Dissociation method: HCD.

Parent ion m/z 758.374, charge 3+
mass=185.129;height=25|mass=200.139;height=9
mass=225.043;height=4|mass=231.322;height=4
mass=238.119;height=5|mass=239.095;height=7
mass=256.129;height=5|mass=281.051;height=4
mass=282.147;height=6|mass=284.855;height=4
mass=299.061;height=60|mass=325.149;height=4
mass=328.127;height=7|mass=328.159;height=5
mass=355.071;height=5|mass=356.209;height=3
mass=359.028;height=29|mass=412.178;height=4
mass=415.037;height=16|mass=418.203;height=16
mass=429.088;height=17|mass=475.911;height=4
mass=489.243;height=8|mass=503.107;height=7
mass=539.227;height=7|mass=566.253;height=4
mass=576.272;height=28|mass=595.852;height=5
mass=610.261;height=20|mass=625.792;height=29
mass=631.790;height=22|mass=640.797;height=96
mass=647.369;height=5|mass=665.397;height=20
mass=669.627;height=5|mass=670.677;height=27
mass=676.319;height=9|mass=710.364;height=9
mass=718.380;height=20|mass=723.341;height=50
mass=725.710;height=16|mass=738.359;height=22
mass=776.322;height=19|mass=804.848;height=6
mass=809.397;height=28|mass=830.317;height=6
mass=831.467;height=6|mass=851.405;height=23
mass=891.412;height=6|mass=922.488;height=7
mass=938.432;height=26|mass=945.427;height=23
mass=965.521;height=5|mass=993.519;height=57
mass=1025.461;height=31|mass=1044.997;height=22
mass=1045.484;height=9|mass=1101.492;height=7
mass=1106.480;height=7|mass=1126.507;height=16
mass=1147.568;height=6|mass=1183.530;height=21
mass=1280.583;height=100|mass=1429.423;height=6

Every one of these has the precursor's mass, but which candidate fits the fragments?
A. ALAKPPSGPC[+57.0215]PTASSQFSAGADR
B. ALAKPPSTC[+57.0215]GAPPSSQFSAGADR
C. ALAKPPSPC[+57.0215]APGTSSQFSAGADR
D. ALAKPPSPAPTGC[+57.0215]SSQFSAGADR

C
Matched b and y ion counts: 12 for A, 12 for B, 19 for C and 12 for D.

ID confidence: almost certain, 99%
Peak identities:
1280.583,y13
640.797,y13++
993.519,b10
723.341,y7
1025.461,y10
576.272,y6
938.432,y9
185.129,b2
851.405,y8
945.427,y19++
631.790,y13-H2O++
1044.997,y21++
1183.530,y12
665.397,b7
610.261,int(PPSPC[+57.0215]A)
418.203,y4
1126.507,y11
200.139,int(AK)
676.319,y14++
489.243,y5
922.488,b9
539.227,int(PPSPC[+57.0215])
804.848,y16++
282.147,int(PPS)
965.521,a10
256.129,int(PGT)
238.119,int(PGT-H2O)